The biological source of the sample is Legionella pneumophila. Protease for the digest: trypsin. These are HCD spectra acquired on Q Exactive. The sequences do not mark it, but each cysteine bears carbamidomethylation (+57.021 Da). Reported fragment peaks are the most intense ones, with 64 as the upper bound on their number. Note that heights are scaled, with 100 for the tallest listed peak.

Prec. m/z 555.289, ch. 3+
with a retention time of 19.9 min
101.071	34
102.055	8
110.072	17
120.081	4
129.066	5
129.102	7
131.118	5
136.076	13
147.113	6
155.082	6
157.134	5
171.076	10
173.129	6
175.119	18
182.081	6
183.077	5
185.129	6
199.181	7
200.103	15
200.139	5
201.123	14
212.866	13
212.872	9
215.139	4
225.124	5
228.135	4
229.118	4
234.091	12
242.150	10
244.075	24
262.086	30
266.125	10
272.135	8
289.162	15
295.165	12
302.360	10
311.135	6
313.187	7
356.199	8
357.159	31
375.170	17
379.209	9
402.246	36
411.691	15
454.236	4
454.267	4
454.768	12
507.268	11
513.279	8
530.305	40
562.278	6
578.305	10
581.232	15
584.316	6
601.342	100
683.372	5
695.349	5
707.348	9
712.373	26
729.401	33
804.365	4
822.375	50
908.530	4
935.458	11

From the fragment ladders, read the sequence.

The precursor is at m/z 555.289, its charge is 3+, and its neutral mass is 1662.845 Da.

Series: y; read from: C-terminus; start: water plus a proton (19.018):
y1 175.119: +156.101 = R
y2 289.162: +114.043 = N
y3 402.246: +113.084 = L/I
y4 530.305: +128.059 = Q
y5 601.342: +71.037 = A
y6 729.401: +128.059 = Q
The last y ion falls 934.45 short of MH+, which corresponds to a gap, not read here

b series, read from the N-terminus, beginning at a proton (1.007):
b2 242.150: +241.143 = a gap that may be L/I + Q (this step gives no order)
b3 379.209: +137.059 = H
b4 507.268: +128.059 = Q
b5 578.305: +71.037 = A
b6 707.348: +129.043 = E
b7 822.375: +115.027 = D
b8 935.458: +113.083 = L/I

These steps get as far as <241.143>HQAEDLQAQLNR, leaving the gaps open. Any L could be I.

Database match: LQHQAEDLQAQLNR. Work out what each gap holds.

LQ accounts for the 241.143 gap (calc. 241.143).
Peptide mass: 1662.844 Da (calculated).

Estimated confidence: 0.99
Assignments: 175.119 is y1, 289.162 is y2, 402.246 is y3, 530.305 is y4, 601.342 is y5, 729.401 is y6, 242.150 is b2, 379.209 is b3, 507.268 is b4, 578.305 is b5, 707.348 is b6, 822.375 is b7, 411.691 is b7^2+, 935.458 is b8, 272.135 is y2-17, 513.279 is y4-17, 584.316 is y5-17, 712.373 is y6-17, 225.124 is b2-17, 804.365 is b7-18, 200.103 is internal QA, 200.139 is internal LN-28, 201.123 is internal DL-28, 228.135 is internal LN, 229.118 is internal DL, 266.125 is internal QH, 313.187 is internal LQA, 101.071 is immonium Q, 102.055 is immonium E, 110.072 is immonium H